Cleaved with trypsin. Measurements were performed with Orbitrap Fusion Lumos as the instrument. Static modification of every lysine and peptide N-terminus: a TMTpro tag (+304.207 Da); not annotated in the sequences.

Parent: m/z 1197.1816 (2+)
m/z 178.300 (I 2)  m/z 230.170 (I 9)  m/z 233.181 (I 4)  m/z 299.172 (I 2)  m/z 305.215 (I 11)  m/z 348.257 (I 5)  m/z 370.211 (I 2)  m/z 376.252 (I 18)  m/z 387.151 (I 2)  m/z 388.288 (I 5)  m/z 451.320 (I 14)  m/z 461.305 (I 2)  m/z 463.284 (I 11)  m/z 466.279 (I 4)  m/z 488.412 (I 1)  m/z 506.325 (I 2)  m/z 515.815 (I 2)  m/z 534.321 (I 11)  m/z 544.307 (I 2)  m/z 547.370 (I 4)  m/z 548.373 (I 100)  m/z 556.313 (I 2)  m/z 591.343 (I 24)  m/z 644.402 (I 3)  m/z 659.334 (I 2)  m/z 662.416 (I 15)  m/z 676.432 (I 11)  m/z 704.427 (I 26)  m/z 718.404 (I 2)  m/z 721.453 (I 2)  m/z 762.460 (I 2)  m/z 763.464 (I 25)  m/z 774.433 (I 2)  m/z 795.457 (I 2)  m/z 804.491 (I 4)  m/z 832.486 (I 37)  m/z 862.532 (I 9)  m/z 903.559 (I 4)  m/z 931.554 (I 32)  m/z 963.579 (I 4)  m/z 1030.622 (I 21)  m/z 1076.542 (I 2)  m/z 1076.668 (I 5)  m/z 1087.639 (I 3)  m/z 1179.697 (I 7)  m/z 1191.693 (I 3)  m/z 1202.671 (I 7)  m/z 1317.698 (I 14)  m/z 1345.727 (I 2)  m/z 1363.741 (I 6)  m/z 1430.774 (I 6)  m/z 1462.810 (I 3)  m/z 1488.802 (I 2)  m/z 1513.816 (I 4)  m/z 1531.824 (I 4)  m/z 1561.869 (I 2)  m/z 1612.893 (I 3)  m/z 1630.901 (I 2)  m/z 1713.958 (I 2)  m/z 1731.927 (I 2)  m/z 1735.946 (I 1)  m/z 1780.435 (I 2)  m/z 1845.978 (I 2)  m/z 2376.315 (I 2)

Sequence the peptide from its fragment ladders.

The precursor appears at m/z 1197.1816 with charge 2+; its neutral mass is 2392.349 Da.

y series, read from the C-terminus, beginning at water plus a proton (19.018):
y1 451.320: +432.302 = K(+304.21)
y2 548.373: +97.053 = P
y3 662.416: +114.043 = N
y4 763.464: +101.048 = T
y5 862.532: +99.068 = V
y6 963.579: +101.047 = T
y7 1076.668: +113.089 = L/I
y8 1191.693: +115.025 = D
y10 1363.741: +172.048 = possibly D + G (order not shown)
y11 1462.810: +99.069 = V
y12 1561.869: +99.059 = V
Taking the last y ion from MH+ leaves 831.49 = an unassigned stretch

From a start of one proton (1.007), the b ions read from the N-terminal end:
b1 376.252: +375.245 = A with the terminal +304.21
b2 463.284: +87.032 = S
b3 534.321: +71.037 = A
b4 591.343: +57.022 = G
b5 704.427: +113.084 = L/I
b6 832.486: +128.059 = Q
b7 931.554: +99.068 = V
b8 1030.622: +99.068 = V
b9 1087.639: +57.017 = G
b10 1202.671: +115.032 = D
b11 1317.698: +115.027 = D
b12 1430.774: +113.076 = L/I
b13 1531.824: +101.050 = T
b14 1630.901: +99.077 = V
b16 1845.978: +215.077 = possibly N + T, or Q + S (order not shown)
Difference between MH+ less water and the last b ion: 529.37 = possibly K(+304.21) + P (order not shown)

Sequence matched: ASAGIQVVGDDLTVTNPK (theoretical mass 2392.346 Da). The masses do not tell L from I, so that choice is not read from the ladders.

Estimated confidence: 0.99
Fragment matches: 299.172 int. GIQ | 305.215 tag ion | 348.257 a1 | 370.211 int. AGIQ | 376.252 b1 | 387.151 int. VGDD | 451.320 y1 | 463.284 b2 | 506.325 a3 | 534.321 b3 | 548.373 y2 | 591.343 b4 | 644.402 y3-H2O | 662.416 y3 | 676.432 a5 | 704.427 b5 | 763.464 y4 | 804.491 a6 | 832.486 b6 | 862.532 y5 | 903.559 a7 | 931.554 b7 | 963.579 y6 | 1030.622 b8 | 1076.668 y7 | 1087.639 b9 | 1191.693 y8 | 1202.671 b10 | 1317.698 b11 | 1345.727 y10-H2O | 1363.741 y10 | 1430.774 b12 | 1462.810 y11 | 1513.816 b13-H2O | 1531.824 b13 | 1561.869 y12 | 1612.893 b14-H2O | 1630.901 b14 | 1845.978 b16